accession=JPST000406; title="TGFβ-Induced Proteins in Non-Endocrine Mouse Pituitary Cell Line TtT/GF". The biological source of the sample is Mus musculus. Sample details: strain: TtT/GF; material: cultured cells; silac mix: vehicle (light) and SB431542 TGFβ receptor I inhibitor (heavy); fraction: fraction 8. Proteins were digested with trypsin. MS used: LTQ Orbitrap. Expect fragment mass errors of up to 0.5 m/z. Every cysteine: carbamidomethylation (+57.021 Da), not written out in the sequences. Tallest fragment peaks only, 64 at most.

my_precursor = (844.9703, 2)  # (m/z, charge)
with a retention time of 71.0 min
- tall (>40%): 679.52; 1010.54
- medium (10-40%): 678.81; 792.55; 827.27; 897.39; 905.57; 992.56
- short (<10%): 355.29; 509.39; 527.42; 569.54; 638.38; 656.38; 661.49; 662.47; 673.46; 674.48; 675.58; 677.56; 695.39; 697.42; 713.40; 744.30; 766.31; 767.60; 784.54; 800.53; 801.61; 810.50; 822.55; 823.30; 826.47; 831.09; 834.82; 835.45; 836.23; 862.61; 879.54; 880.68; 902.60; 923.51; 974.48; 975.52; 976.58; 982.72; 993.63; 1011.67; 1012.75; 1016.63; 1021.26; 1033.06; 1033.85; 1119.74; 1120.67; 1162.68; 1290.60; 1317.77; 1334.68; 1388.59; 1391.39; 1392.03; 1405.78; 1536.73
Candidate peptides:
#1 SPLTQEQLIPNLAMK(+6), probability 99%
Chemical formula: C68[13C]6H127N19O23S; Precursor error: -0.8 ppm; Intensity explained: 69%; Backbone bonds with an ion: 9 of 14; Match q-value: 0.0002; Protein: E3 ubiquitin-protein ligase CHIP (Stub1, Q9WUD1); Protein positions: 274-288; Organism: Mus musculus; Stretches of unproven order: P2-Q5, P10-L12
Fragment matches:
| m/z | ion |
|---|---|
| 679.52 | y6 |
| 1010.54 | b9 |
| 792.55 | y7 |
| 992.56 | b9-H2O |
| 897.39 | b8 |
| 905.57 | y8 |
| 1162.68 | y10 |
| 1334.68 | b12 |
| 1011.67 | b9 13C |
| 656.38 | b6 |
| 879.54 | b8-H2O |
| 1033.85 | y9 |
| 527.42 | b5 |
| 1016.63 | y9-NH3 |
| 801.61 | y14(2+) |
| 784.54 | b7 |
| 1536.73 | b14 |
| 355.29 | y3 |
| 1405.78 | b13 |
| 638.38 | b6-H2O |
| 1317.77 | b12-NH3 |
| 766.31 | b7-H2O |
| 880.68 | b8-H2O 13C |
| 509.39 | b5-H2O |
| 661.49 | y6-H2O |